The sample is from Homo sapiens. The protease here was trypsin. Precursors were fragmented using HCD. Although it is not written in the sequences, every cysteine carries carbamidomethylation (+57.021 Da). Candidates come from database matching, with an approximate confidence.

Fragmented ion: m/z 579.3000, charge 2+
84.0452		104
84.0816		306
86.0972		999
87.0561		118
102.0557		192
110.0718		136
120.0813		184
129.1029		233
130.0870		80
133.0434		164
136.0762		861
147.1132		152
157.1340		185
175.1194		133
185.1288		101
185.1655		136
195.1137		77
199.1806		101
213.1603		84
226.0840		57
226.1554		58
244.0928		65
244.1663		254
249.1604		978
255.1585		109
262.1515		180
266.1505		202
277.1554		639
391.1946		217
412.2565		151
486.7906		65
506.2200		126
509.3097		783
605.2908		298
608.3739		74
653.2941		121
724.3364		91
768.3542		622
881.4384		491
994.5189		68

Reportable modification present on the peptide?
None.

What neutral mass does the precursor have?
In daltons, 1156.585, from (m/z − 1.00728) × 2.

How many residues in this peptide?
Number of residues: 9.

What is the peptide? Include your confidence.
YLIYVDESR [good, 90%]

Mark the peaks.
imm L/I (86.0972) | a2 (249.1604) | imm Y (136.0762) | b2 (277.1554) | y6 (768.3542) | y7 (881.4384) | y5 (605.2908) | y3 (391.1946) | imm E (102.0557) | y2 (262.1515) | y1 (175.1194) | y4 (506.2200) | imm E-H2O (84.0452) | y8 (994.5189)

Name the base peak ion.
The peak at m/z 86.0972 is assigned to imm L/I, which represents the immonium ion of leucine or isoleucine.

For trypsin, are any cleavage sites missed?
No missed sites.